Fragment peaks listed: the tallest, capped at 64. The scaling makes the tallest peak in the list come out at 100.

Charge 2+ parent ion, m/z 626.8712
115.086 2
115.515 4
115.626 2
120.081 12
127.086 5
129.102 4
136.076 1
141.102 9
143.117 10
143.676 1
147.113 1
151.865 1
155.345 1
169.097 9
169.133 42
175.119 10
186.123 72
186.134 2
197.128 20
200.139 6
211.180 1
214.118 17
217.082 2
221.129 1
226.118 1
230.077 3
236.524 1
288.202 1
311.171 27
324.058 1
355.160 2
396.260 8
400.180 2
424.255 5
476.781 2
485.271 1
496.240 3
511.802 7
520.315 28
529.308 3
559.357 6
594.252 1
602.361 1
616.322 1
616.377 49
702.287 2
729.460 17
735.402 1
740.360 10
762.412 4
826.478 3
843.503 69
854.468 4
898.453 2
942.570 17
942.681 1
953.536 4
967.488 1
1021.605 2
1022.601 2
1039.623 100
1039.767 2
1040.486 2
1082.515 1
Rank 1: NVPVNIGGTLIR
Est. probability: 99%
Formula: C55H97N17O16
Share of listed intensity explained: 78%
Bonds covered: 8 of 11
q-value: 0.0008
Neutral mass: 1251.728 Da
Interpreted peaks:
115.086 2 ?
115.515 4 ?
115.626 2 ?
120.081 12 ?
127.086 5 ?
129.102 4 ?
136.076 1 ?
141.102 9 ?
143.117 10 ?
143.676 1 ?
147.113 1 ?
151.865 1 ?
155.345 1 ?
169.097 9 ?
169.133 42 internal VP-CO
175.119 10 y1
186.123 72 a2
186.134 2 ?
197.128 20 internal VP
200.139 6 ?
211.180 1 ?
214.118 17 b2
217.082 2 ?
221.129 1 ?
226.118 1 ?
230.077 3 ?
236.524 1 ?
288.202 1 y2
311.171 27 b3
324.058 1 ?
355.160 2 ?
396.260 8 ?
400.180 2 ?
424.255 5 internal PVNI
476.781 2 ?
485.271 1 ?
496.240 3 ?
511.802 7 y10-NH3++
520.315 28 y10++
529.308 3 ?
559.357 6 y5
594.252 1 ?
602.361 1 ?
616.322 1 ?
616.377 49 y6
702.287 2 ?
729.460 17 y7
735.402 1 ?
740.360 10 ?
762.412 4 ?
826.478 3 y8-NH3
843.503 69 y8
854.468 4 ?
898.453 2 ?
942.570 17 y9
942.681 1 ?
953.536 4 ?
967.488 1 ?
1021.605 2 y10-H2O
1022.601 2 y10-NH3
1039.623 100 y10
1039.767 2 ?
1040.486 2 ?
1082.515 1 ?

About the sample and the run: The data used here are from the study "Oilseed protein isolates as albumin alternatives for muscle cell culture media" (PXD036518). Sample details: organism: Brassica napus; material: rapeseed protein isolate; extract: alkaline extraction, acid precipitation, soluble at pH 7.2, ultrafiltration 3 kDa. enzyme=trypsin. The fragmentation method was HCD, and the measurements were made on Orbitrap Exploris 480.